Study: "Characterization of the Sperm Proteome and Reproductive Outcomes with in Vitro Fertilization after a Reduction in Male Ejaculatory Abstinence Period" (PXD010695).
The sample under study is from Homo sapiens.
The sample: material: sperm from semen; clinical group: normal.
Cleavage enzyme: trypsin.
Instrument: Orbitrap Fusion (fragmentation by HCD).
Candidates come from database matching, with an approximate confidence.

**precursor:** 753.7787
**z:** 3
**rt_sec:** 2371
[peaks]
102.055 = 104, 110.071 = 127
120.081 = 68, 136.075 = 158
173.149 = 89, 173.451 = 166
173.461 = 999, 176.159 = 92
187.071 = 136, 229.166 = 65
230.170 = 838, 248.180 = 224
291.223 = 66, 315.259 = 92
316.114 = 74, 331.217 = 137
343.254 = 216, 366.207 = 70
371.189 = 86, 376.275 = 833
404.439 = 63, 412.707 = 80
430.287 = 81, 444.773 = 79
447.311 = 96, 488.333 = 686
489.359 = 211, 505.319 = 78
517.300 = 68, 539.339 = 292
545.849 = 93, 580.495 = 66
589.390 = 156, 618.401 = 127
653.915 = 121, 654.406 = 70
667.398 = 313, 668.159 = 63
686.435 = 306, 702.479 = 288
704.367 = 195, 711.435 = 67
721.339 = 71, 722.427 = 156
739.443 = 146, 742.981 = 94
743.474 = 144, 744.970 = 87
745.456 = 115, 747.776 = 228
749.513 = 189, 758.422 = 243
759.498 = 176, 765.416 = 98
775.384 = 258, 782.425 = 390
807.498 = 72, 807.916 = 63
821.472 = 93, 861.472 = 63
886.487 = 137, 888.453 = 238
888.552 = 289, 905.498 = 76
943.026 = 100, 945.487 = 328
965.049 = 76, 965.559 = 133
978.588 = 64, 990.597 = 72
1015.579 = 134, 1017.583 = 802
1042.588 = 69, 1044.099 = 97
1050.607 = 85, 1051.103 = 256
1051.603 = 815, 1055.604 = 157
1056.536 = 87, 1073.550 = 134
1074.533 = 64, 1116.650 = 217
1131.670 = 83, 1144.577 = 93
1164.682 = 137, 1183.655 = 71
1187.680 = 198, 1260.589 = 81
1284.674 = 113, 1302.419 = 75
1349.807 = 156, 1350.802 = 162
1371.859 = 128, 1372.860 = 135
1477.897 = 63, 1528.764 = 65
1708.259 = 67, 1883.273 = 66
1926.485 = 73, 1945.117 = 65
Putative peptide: [TMT6plex]-TWEEIPALDK[TMT6plex]ELK[TMT6plex]
Assignment confidence: 0.99
Modified residues: a TMT 6/10/11-plex tag on the N-terminus, a TMT 6/10/11-plex tag on K10 and a TMT 6/10/11-plex tag on K13
Formula: C96[13C]12H174N19[15N]3O29
Monoisotopic mass: 2258.3131 Da
Precursor mass error: +0.5 ppm
Matched intensity: 29%
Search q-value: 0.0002
Protein: Maltose/maltodextrin-binding periplasmic protein (malE, P0AEX9)
Order taken from the database: P6-L8
Peak labels: 230.170 intact tag, 376.275 y1, 488.333 y4++, 686.435 y8++, 775.384 b4, 888.453 b5, 747.776 parent-H2O+++, 489.359 y2, 331.217 b1, 1372.860 y8 isotope, 965.559 y12++ isotope, 1371.859 y8, 618.401 y3, 1284.674 b9, 102.055 immonium E, 742.981 y9++, 545.849 y5++, 821.472 b10++, 965.049 y12++, 807.498 y10++, 517.300 b2